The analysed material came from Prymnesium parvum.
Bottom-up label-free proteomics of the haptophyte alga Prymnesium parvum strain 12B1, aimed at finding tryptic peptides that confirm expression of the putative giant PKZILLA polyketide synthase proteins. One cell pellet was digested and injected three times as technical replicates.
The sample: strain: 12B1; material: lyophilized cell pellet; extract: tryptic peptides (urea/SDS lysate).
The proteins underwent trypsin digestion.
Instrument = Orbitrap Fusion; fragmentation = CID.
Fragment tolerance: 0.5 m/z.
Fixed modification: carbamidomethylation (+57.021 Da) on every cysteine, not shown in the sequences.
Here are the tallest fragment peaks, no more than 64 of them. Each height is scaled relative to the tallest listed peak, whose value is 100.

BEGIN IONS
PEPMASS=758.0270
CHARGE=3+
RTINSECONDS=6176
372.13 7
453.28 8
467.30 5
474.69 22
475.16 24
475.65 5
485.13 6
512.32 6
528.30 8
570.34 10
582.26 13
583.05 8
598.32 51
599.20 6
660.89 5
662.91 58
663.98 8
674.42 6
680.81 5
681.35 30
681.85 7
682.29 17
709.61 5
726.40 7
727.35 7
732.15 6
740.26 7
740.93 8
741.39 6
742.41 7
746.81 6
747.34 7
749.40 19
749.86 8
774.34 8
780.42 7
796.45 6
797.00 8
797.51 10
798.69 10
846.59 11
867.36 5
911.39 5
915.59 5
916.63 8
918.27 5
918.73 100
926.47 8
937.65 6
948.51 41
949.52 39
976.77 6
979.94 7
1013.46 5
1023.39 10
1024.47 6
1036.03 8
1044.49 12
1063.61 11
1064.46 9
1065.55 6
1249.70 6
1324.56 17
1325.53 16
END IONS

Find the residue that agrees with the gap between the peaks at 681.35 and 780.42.
Spacing 99.07 -> valine (V), residue mass 99.07.

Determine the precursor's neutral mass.
(m/z − 1.00728) × 3 = 2271.059 Da.

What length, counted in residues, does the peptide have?
20 residues in total.

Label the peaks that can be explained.
453.28 y3
582.26 y4
681.35 y5
780.42 y6
948.51 y8
474.69 y8^2
1063.61 y9
1249.70 y10
774.34 y13^2
1044.49 y18^2
372.13 b4
528.30 b5
726.40 b7
1023.39 b10
512.32 b10^2
1324.56 b12
662.91 b12^2
746.81 b14^2
796.45 b15^2
1024.47 b10 iso1
1325.53 b12 iso1

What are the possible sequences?
NAEGRPTPAEWDPAVVEMFR
Reliability: almost certain, 99%

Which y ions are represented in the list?
y3, y4, y5, y6, y8, y9, y10, y13 and y18.